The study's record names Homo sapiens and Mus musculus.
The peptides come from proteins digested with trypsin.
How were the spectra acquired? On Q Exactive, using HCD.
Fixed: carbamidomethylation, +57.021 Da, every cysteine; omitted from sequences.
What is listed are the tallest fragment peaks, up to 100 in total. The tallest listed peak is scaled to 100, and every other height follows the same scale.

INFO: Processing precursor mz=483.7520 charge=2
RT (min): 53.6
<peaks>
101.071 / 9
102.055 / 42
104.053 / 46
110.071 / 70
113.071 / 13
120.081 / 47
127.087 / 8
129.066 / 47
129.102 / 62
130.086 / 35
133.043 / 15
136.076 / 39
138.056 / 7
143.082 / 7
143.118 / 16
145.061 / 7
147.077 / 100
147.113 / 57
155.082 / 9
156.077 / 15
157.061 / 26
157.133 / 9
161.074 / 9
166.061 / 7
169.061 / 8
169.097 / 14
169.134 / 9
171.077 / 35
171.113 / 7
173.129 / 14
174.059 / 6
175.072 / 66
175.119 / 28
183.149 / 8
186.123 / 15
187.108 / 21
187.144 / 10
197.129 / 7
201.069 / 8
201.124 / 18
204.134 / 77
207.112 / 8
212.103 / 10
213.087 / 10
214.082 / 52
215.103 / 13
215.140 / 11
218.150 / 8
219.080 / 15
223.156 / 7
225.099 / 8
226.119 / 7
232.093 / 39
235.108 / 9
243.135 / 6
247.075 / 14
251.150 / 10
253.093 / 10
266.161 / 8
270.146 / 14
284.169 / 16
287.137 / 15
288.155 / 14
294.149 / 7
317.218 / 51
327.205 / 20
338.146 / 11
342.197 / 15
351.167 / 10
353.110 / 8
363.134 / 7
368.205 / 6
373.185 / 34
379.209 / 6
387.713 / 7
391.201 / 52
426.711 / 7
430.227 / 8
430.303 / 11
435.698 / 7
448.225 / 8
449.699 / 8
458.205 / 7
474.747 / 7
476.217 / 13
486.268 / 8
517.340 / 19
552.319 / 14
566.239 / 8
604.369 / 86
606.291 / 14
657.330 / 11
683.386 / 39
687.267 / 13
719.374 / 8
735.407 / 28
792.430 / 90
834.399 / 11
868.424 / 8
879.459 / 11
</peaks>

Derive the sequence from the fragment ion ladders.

At charge 2+, a precursor m/z of 483.7520 gives a neutral mass of 965.489 Da.

Series: y; read from: C-terminus; start: water plus a proton (19.018):
y1 147.113: +128.095 = K
y2 204.134: +57.021 = G
y3 317.218: +113.084 = L/I
y4 430.303: +113.085 = L/I
y5 517.340: +87.037 = S
y6 604.369: +87.029 = S
y7 735.407: +131.038 = M
y8 792.430: +57.023 = G
y9 879.459: +87.029 = S
Last y ion to MH+: 87.04 = S

Beginning at a proton (1.007), read the b ions from the N-terminus:
b2 175.072: +174.065 = perhaps S + S
b3 232.093: +57.021 = G
b4 363.134: +131.041 = M

SSGMSSLLGK matches; calculated mass 965.485 Da. Caveat: nothing in these steps tells L from I.

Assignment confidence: 99%
Assignments:
147.113	y1
204.134	y2
317.218	y3
430.303	y4
517.340	y5
604.369	y6
735.407	y7
368.205	y7^2+
792.430	y8
879.459	y9
175.072	b2
232.093	b3
363.134	b4
129.102	y1-H2O
130.086	y1-NH3
186.123	y2-H2O
187.108	y2-NH3
387.713	y8-H2O^2+
157.061	b2-H2O
214.082	b3-H2O
147.077	a2
474.747	precursor-H2O^2+
143.118	int LG-CO
145.061	int SG
171.113	int LG
173.129	int SL-CO
201.069	int MS-H2O
201.124	int SL
219.080	int MS
270.146	int SSL-H2O
288.155	int SSL
104.053	immonium M